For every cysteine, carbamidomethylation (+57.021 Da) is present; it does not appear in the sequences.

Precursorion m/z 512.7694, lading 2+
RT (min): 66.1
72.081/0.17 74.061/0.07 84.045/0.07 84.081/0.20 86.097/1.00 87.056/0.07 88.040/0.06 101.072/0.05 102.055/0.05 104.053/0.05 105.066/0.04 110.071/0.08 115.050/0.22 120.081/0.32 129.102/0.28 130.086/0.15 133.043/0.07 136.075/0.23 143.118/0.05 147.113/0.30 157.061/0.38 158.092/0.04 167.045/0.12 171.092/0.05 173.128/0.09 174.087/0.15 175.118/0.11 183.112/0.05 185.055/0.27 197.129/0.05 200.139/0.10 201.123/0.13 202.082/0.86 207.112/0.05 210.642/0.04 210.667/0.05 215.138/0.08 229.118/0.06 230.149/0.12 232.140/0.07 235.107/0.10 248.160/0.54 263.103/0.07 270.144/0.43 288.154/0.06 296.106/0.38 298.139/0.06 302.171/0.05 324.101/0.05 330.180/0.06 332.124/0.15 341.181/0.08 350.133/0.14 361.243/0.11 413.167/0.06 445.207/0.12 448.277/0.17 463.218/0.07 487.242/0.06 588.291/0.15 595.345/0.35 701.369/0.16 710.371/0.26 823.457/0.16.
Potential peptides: {"SNLDFSITK": "99%"}
Formula: C45H73N11O16
Monoisotopic mass: 1023.5237 Da
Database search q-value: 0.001
Measured neutral mass: 1023.524 Da
Residues the ladder does not order: S1-N2
Labelled peaks:
72.081/0.17[none] 74.061/0.07[imm(T)] 84.045/0.07[none] 84.081/0.20[imm(K-17)] 86.097/1.00[imm(L/I)] 87.056/0.07[imm(N)] 88.040/0.06[imm(D)] 101.072/0.05[none] 102.055/0.05[none] 104.053/0.05[none] 105.066/0.04[none] 110.071/0.08[none] 115.050/0.22[none] 120.081/0.32[imm(F)] 129.102/0.28[y1-18] 130.086/0.15[y1-17] 133.043/0.07[none] 136.075/0.23[none] 143.118/0.05[none] 147.113/0.30[y1] 157.061/0.38[none] 158.092/0.04[none] 167.045/0.12[none] 171.092/0.05[none] 173.128/0.09[int SI-28] 174.087/0.15[a2] 175.118/0.11[none] 183.112/0.05[int SI-18] 185.055/0.27[b2-17] 197.129/0.05[int IT-18] 200.139/0.10[none] 201.123/0.13[int SI] 202.082/0.86[b2] 207.112/0.05[int FS-28] 210.642/0.04[none] 210.667/0.05[none] 215.138/0.08[int IT] 229.118/0.06[int LD] 230.149/0.12[y2-18] 232.140/0.07[none] 235.107/0.10[int FS] 248.160/0.54[y2] 263.103/0.07[int DF] 270.144/0.43[none] 288.154/0.06[none] 296.106/0.38[none] 298.139/0.06[b3-17] 302.171/0.05[int SIT] 324.101/0.05[none] 330.180/0.06[none] 332.124/0.15[int DFS-18] 341.181/0.08[none] 350.133/0.14[int DFS] 361.243/0.11[y3] 413.167/0.06[b4-17] 445.207/0.12[none] 448.277/0.17[y4] 463.218/0.07[int LDFS] 487.242/0.06[none] 588.291/0.15[none] 595.345/0.35[y5] 701.369/0.16[none] 710.371/0.26[y6] 823.457/0.16[y7].

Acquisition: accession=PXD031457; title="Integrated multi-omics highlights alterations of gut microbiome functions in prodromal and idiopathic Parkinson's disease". Sample details: organism: human gut metagenome; material: feces. The protein sample was treated with trypsin for digestion. Mass spectrometer: Q Exactive HF.